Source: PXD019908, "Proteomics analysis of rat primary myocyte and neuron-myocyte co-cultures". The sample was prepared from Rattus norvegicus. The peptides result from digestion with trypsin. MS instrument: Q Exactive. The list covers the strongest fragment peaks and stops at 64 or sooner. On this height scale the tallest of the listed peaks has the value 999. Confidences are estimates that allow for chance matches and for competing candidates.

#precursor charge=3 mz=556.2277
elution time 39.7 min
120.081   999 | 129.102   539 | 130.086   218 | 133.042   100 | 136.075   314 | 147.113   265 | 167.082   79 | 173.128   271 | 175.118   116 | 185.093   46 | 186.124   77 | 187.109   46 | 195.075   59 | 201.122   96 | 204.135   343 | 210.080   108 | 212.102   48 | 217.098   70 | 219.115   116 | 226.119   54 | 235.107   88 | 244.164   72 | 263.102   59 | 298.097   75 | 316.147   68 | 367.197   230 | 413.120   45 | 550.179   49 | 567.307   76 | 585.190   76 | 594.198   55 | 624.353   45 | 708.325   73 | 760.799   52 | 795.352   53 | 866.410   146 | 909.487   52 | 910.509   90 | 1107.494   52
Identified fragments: 147.113: y1 +K | 204.135: y2 +G | 367.197: y3 +Y | 567.307: y5 +SL | 1107.494: y9 | 263.102: b2 +FD | 594.198: b9^2 | 760.799: b12^2 +LYG | 129.102: y1-H2O | 130.086: y1-NH3 | 186.124: y2-H2O | 187.109: y2-NH3 | 585.190: b9-H2O^2 | 235.107: a2 | 173.128: int. SL-CO | 201.122: int. SL | 298.097: int. C[Carbamidomethyl]H | 413.120: int. DC[Carbamidomethyl]H | 550.179: int. DC[Carbamidomethyl]HH | 120.081: immonium F | 133.042: immonium C(cam) | 136.075: immonium Y
Possible peptides:
1. FDC[Carbamidomethyl]HHC[Carbamidomethyl]NESLYGK, almost certain
Molecular formula: C70H99N21O23S2; Calculated monoisotopic mass: 1665.6664 Da; Precursor mass error: -3.1 ppm; Matched intensity: 76%; From protein: Four and a half LIM domains protein 2 (Fhl2, O35115); Order not shown by the fragments: F1-D2, C3-H4, H5-E8